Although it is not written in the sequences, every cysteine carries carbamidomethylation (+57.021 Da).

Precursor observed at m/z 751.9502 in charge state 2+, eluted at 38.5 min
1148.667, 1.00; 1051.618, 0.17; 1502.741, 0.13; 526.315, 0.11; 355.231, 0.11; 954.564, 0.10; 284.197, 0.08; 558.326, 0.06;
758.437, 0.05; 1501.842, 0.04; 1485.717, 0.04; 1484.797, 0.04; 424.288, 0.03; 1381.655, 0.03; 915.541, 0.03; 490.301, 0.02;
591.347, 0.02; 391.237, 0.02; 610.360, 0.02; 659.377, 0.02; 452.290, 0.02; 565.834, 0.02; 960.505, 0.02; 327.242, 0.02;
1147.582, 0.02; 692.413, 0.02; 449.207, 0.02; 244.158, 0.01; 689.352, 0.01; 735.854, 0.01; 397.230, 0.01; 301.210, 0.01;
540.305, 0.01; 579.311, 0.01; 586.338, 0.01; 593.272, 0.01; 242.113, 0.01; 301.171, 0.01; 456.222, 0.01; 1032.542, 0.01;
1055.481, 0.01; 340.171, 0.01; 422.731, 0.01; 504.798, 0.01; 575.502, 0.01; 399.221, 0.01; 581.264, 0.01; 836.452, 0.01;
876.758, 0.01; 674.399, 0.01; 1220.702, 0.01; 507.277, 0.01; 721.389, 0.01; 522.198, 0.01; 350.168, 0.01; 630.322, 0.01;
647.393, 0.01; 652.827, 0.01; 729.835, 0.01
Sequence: GLLAPPPVVTPQVSK, probability 99%
Elemental formula: C70H119N17O19
Calculated mass: 1501.8868 Da
Error: -0.6 ppm
Explained intensity: 70%
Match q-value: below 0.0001
From protein: Cobaltochelatase subunit CobT (CCNA_00708, A0A0H3C7M1)
Observed mass: 1501.886 Da
Order taken from the database: G1-L3, P7-V8, P11-K15
Annotated peaks:
1148.667, 1.00 = y(11); 1051.618, 0.17 = y(10); 1502.741, 0.13 = ?; 526.315, 0.11 = y(10)++; 355.231, 0.11 = b(4); 954.564, 0.10 = y(9); 284.197, 0.08 = b(3); 558.326, 0.06 = y(5);
758.437, 0.05 = y(7); 1501.842, 0.04 = ?; 1485.717, 0.04 = ?; 1484.797, 0.04 = ?; 424.288, 0.03 = ?; 1381.655, 0.03 = ?; 915.541, 0.03 = ?; 490.301, 0.02 = internal PPPVV;
591.347, 0.02 = ?; 391.237, 0.02 = internal PPPV; 610.360, 0.02 = y(12)++; 659.377, 0.02 = y(6); 452.290, 0.02 = b(5); 565.834, 0.02 = y(11)-H2O++; 960.505, 0.02 = ?; 327.242, 0.02 = a(4);
1147.582, 0.02 = ?; 692.413, 0.02 = ?; 449.207, 0.02 = ?; 244.158, 0.01 = ?; 689.352, 0.01 = ?; 735.854, 0.01 = ?; 397.230, 0.01 = ?; 301.210, 0.01 = ?;
540.305, 0.01 = y(5)-H2O; 579.311, 0.01 = ?; 586.338, 0.01 = ?; 593.272, 0.01 = ?; 242.113, 0.01 = ?; 301.171, 0.01 = ?; 456.222, 0.01 = ?; 1032.542, 0.01 = ?;
1055.481, 0.01 = ?; 340.171, 0.01 = ?; 422.731, 0.01 = ?; 504.798, 0.01 = ?; 575.502, 0.01 = ?; 399.221, 0.01 = ?; 581.264, 0.01 = ?; 836.452, 0.01 = ?;
876.758, 0.01 = ?; 674.399, 0.01 = ?; 1220.702, 0.01 = ?; 507.277, 0.01 = ?; 721.389, 0.01 = ?; 522.198, 0.01 = ?; 350.168, 0.01 = ?; 630.322, 0.01 = ?;
647.393, 0.01 = ?; 652.827, 0.01 = ?; 729.835, 0.01 = ?

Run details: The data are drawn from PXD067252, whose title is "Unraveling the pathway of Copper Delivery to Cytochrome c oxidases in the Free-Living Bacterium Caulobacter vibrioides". Sample species: Caulobacter vibrioides NA1000. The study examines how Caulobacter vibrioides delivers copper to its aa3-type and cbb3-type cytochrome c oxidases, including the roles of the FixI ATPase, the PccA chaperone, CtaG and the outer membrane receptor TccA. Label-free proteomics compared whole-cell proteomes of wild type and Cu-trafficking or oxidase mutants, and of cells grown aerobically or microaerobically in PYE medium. The proteins underwent trypsin digestion. Measurements were performed with timsTOF Pro as the instrument.